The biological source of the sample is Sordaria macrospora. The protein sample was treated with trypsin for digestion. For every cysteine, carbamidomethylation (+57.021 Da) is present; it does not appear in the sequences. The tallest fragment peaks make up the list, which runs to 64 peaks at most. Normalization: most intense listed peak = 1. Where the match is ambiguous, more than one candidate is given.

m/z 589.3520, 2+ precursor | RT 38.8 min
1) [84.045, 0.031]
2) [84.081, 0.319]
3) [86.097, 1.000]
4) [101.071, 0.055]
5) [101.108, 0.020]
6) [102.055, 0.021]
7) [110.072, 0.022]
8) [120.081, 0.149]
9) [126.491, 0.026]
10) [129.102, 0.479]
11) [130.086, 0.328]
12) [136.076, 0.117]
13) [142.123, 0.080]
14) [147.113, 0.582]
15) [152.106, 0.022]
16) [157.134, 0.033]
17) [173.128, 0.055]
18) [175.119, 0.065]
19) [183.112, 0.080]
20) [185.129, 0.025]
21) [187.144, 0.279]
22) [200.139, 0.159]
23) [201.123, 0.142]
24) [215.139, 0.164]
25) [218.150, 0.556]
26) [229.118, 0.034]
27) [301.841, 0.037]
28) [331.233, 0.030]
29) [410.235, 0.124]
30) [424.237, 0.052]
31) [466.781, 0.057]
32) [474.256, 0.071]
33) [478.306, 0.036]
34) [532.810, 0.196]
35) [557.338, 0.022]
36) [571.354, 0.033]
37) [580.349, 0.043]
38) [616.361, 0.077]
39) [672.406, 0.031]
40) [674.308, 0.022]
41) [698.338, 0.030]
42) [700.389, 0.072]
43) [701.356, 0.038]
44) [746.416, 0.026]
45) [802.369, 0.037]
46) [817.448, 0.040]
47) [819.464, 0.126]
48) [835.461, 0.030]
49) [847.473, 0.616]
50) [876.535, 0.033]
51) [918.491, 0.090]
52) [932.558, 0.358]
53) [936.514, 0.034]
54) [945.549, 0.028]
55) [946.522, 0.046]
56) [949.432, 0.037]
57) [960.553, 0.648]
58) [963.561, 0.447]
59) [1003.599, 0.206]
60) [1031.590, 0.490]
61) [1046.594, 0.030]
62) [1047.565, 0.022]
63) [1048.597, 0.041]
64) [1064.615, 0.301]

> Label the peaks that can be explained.
Imm-L/I: 86.10
b(8): 960.55
b(7): 847.47
y(1): 147.11
y(2): 218.15
b(9): 1031.59
y(1)-H2O: 129.10
y(8): 963.56
a(8): 932.56
y(1)-NH3: 130.09
Imm-K-NH3: 84.08
y(9): 1064.62
a(2): 187.14
a(9): 1003.60
y(9)++: 532.81
b(2): 215.14
y(2)-H2O: 200.14
Imm-F: 120.08
y(2)-NH3: 201.12
b(6): 700.39
b(7)++: 424.24
y(8)-NH3: 946.52
p-H2O++: 580.35
y(4): 478.31
y(7): 876.54
internal IA-CO: 157.13
b(5): 571.35
Imm-E-H2O: 84.05
a(6): 672.41
y(9)-H2O: 1046.59
y(3): 331.23
y(8)-H2O: 945.55
y(6)-NH3: 746.42
internal IA: 185.13
Imm-E: 102.06
Imm-K: 101.11

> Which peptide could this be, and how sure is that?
{"ITSLREFIAK": 0.99}

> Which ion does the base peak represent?
The peak at m/z 86.097 belongs to Imm-L/I, i.e. the immonium ion of leucine or isoleucine.

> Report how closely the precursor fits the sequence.
theoretical_mz=589.3506; error=+2.4 ppm.

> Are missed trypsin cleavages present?
No cut occurred after R5, so the count is 1.